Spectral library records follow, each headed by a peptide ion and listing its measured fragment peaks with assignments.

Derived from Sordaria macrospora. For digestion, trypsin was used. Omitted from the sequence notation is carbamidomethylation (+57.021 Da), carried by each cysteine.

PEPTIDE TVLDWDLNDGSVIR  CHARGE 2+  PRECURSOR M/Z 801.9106
120.081/5;
128.107/3;
130.065/3;
136.075/8;
147.113/2;
159.092/19 = Imm-W;
173.129/100 = a2;
175.086/3;
175.119/14 = y1;
183.113/5 = b2-H2O;
201.123/85 = b2;
213.160/1 = int VL;
228.134/3 = int LN;
229.118/7 = int LD;
257.197/10;
274.118/3 = int DW-CO;
285.087/4;
288.203/7 = y2;
302.113/14 = int DW;
306.161/2;
314.209/8 = b3;
328.189/2 = int VLD;
342.180/3;
387.271/4 = y3;
411.222/2 = b4-H2O;
415.197/5 = int LDW;
417.142/7 = int DWD;
429.234/13 = b4;
444.282/4;
449.182/2;
474.301/5 = y4;
484.218/4;
512.216/3;
530.225/11 = int LDWD;
531.324/53 = y5;
579.284/2 = y10-NH3^2+;
615.312/6 = b5;
646.351/18 = y6;
712.327/3 = b6-H2O;
730.332/2;
743.361/2 = y7-NH3;
760.395/49 = y7;
761.388/2;
805.346/6;
873.476/70 = y8;
941.527/5;
968.407/5;
970.493/2 = y9-H2O;
971.478/6 = y9-NH3;
988.505/82 = y9;
1007.530/1;
1081.494/2;
1097.500/14;
1103.595/2;
1154.611/2;
1156.568/2 = y10-H2O;
1157.553/2 = y10-NH3;
1174.592/75 = y10;
1269.645/3;
1272.564/4;
1289.613/82 = y11;
1290.582/6;
1384.650/4;
1402.699/64 = y12
Posterior probability: 99%

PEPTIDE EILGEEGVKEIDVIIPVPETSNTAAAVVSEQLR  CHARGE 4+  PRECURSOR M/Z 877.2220
243.134/10 = b2;
288.203/5 = y2;
328.150/8 = int PET;
416.260/8 = y3;
524.275/4 = b5-H2O;
529.223/6 = int PETSN;
542.281/4 = b5;
545.305/15 = y4;
585.324/11;
612.256/8;
630.274/6 = int PETSNT;
632.335/56 = y5;
698.407/7;
701.307/4;
710.329/4 = b7-H2O;
731.404/74 = y6;
772.348/5;
808.392/7;
811.493/5;
826.376/8;
827.415/16 = b8;
830.472/46 = y7;
843.384/10;
849.432/7;
870.451/5;
897.433/8;
901.509/47 = y8;
942.451/9;
955.503/5 = b9;
957.453/6;
968.458/10;
972.546/52 = y9;
1021.508/8;
1022.484/6;
1039.504/9;
1041.525/5;
1043.583/32 = y10;
1056.524/8;
1066.528/4;
1070.536/6;
1084.554/5 = b10;
1138.570/6;
1144.632/15 = y11;
1149.561/7;
1169.611/8;
1197.634/8 = b11;
1258.654/10;
1282.674/10;
1294.655/7 = b12-H2O;
1298.651/15;
1312.661/63 = b12;
1345.709/9 = y13;
1383.739/6 = a13;
1393.725/7 = b13-H2O;
1411.732/77 = b13;
1425.755/9;
1446.750/16 = y14;
1506.791/5 = b14-H2O;
1524.809/45 = b14;
1637.909/11 = b15;
1655.820/15 = y16-NH3;
1672.848/100 = y16;
1868.956/22 = y18;
1982.044/8 = y19
Posterior probability: 99%